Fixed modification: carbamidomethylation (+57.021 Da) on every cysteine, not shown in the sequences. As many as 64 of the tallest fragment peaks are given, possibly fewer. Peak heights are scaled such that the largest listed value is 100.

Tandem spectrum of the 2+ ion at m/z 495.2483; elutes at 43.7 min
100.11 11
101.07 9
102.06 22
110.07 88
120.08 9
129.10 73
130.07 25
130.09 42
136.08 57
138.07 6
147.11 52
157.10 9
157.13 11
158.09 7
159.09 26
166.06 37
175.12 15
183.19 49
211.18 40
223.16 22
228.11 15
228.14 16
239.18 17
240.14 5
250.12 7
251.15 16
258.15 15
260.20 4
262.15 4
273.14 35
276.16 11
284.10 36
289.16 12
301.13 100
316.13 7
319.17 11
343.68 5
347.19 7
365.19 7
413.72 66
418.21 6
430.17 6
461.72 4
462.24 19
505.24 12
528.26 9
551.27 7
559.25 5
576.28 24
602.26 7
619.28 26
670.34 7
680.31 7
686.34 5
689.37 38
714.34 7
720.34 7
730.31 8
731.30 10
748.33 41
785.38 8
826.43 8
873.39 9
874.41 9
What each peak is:
m/z 147.11: y1 +K
m/z 276.16: y2 +E
m/z 462.24: y3 +W
m/z 576.28: y4 +N
m/z 689.37: y5 +I
m/z 826.43: y6 +H
m/z 413.72: y6^2+
m/z 301.13: b2 +YH
m/z 528.26: b4 +IN
m/z 714.34: b5 +W
m/z 129.10: y1-H2O
m/z 130.09: y1-NH3
m/z 258.15: y2-H2O
m/z 559.25: y4-NH3
m/z 273.14: a2
m/z 223.16: internal HI-CO
m/z 228.14: internal IN
m/z 251.15: internal HI
m/z 316.13: internal WE
m/z 365.19: internal HIN
m/z 430.17: internal NWE
m/z 551.27: internal HINW
m/z 102.06: Imm-E
m/z 110.07: Imm-H
m/z 136.08: Imm-Y
m/z 159.09: Imm-W
First choice: YHINWEK
Conf.: 0.99
PTMs: none
Chemical formula: C47H64N12O12
Calculated monoisotopic mass: 988.4767 Da
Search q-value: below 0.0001
Protein match: Mitochondrial 54S ribosomal protein YmL27 (MRPL27, Q5AHY8)
Protein positions: 70-76
Protein's organism: Candida albicans
Observed mass: 988.482 Da
Stretches of unproven order: none

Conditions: Taxon: Candida albicans. The sample: material: isolated mitochondria; extract: FASP trypsin digest. Enzyme: trypsin. MS instrument: LTQ Orbitrap Elite | fragmentation: HCD.